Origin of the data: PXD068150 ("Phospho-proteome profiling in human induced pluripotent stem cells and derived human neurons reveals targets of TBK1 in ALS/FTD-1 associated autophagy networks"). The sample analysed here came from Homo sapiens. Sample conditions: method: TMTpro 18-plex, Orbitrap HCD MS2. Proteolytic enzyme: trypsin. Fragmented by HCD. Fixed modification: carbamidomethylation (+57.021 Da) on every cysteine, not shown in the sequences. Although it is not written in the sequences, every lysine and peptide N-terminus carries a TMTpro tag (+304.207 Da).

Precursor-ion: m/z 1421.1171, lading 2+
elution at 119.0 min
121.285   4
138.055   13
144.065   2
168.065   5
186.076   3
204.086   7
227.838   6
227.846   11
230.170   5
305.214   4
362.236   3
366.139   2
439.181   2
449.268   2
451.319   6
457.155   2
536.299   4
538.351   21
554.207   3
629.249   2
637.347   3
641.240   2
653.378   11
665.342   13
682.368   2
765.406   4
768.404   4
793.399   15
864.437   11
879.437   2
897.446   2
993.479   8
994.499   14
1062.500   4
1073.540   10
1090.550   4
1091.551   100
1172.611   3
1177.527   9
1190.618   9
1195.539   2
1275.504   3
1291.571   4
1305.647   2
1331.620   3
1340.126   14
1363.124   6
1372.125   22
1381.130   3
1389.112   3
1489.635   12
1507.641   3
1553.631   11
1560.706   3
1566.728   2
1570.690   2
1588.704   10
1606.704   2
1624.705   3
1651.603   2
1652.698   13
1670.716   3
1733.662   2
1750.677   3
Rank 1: GSSEQAES[Phospho]DNM[Oxidation]DVPPEDDSK
Chance of being right: 0.99
Mods: phosphorylation on S8 and oxidation on M11
Molecular formula: C99[13C]14H180N25[15N]4O51PS
Calculated mass: 2840.2192 Da
Share of listed intensity explained: 72%
Backbone bonds with an ion: 17 of 19
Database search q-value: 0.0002
Protein match: Interleukin enhancer-binding factor 3 (ILF3, Q12906)
Taxon: Homo sapiens
Residues the ladder does not order: S8-D9, N10-M11
Annotated peaks: tag ion = 305.214; b1 = 362.236; int. PPED = 439.181; b2 = 449.268; y1 = 451.319; int. PEDD = 457.155; b3 = 536.299; y2 = 538.351; int. PPEDD = 554.207; a4 = 637.347; int. PPEDDS = 641.240; y3 = 653.378; b4 = 665.342; a5 = 765.406; y4 = 768.404; b5 = 793.399; b6 = 864.437; y5-H2O = 879.437; y5 = 897.446; b7 = 993.479; y6 = 994.499; b8-H3PO4 = 1062.500; y7-H2O = 1073.540; y7 = 1091.551; y8-H2O = 1172.611; b9-H3PO4 = 1177.527; y8 = 1190.618; b9 = 1275.504; b10-H3PO4 = 1291.571; y9 = 1305.647; prec-H3PO4++ = 1372.125; prec-CH4SO++ = 1389.112; b12-H3PO4 = 1553.631; y11 = 1566.728; b12 = 1651.603; b13-H3PO4 = 1652.698; b13-NH3 = 1733.662; b13 = 1750.677